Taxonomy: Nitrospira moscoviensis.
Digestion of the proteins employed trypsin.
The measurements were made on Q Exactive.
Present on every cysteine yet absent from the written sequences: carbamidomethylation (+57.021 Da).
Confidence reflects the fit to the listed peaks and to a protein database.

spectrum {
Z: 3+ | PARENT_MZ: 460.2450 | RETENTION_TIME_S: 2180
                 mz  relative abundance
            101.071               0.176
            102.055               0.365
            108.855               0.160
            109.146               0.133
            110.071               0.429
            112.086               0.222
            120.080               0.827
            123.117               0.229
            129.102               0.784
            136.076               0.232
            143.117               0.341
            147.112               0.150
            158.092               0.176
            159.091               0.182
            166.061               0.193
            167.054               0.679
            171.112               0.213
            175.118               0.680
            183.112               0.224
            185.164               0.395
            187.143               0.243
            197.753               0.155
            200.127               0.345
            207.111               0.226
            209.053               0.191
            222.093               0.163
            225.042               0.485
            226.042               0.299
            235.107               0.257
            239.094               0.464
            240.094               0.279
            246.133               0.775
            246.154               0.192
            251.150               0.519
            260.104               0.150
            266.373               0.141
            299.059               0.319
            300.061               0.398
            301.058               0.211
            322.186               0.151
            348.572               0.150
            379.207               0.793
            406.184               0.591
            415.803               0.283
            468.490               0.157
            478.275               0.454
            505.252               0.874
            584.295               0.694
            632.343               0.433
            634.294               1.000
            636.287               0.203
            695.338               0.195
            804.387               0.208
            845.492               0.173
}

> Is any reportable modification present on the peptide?
No, there is none to report.

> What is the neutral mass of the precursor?
In daltons, 1377.713, from (m/z − 1.00728) × 3.

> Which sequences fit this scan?
LHQVPGIEVCAR [secure, 99%]

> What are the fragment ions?
m/z 101.071: imm. Q
m/z 102.055: imm. E
m/z 110.071: imm. H
m/z 112.086: imm. R-NH3
m/z 158.092: y1-NH3
m/z 175.118: y1
m/z 246.154: y2
m/z 251.150: b2
m/z 379.207: b3
m/z 406.184: y3
m/z 478.275: b4
m/z 505.252: y4
m/z 632.343: b6
m/z 634.294: y5

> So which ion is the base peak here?
The peak at m/z 634.294 is assigned to y5, which represents the last 5 residues (EVCAR), charge 1+.

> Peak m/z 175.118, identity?
Identity of m/z 175.118: y1 - the last residue (R), charge 1+.